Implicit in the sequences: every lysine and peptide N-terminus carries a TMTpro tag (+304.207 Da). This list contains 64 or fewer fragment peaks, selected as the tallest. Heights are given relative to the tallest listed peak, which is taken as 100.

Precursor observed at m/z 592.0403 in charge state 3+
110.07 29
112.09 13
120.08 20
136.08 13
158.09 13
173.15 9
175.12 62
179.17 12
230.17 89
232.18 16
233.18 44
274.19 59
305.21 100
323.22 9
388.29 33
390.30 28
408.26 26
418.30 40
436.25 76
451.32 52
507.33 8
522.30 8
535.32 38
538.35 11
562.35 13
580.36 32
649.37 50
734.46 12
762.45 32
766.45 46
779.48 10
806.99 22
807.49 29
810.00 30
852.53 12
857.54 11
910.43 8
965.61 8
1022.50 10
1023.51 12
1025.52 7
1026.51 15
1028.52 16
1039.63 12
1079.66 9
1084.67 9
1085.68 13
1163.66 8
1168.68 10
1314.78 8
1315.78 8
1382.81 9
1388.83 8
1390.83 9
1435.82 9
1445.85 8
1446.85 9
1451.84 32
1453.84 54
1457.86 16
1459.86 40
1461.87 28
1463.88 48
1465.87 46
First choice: MVNLKEK 0.99
Theoretical neutral mass: 1773.1004 Da
Mass error: -0.8 ppm
Explained intensity: 28%
Protein match: Lysine-specific histone demethylase 1A (KDM1A, O60341)
Location: 448-454
Protein's organism: Homo sapiens
Residues whose order the peaks leave open: none
Annotation: 451.32 y1+, 580.36 y2+, 436.25 b1+, 535.32 b2+, 649.37 b3+, 762.45 b4+, 562.35 y2-H2O+, 408.26 a1+, 507.33 a2+, 734.46 a4+, 305.21 tag ion

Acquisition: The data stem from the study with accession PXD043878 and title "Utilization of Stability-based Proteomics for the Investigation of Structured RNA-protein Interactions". Organism of origin: Homo sapiens. Experimental condition: strain: LNCaP; material: nuclear lysate. The digesting enzyme was trypsin. Setup: Orbitrap Exploris 480, HCD.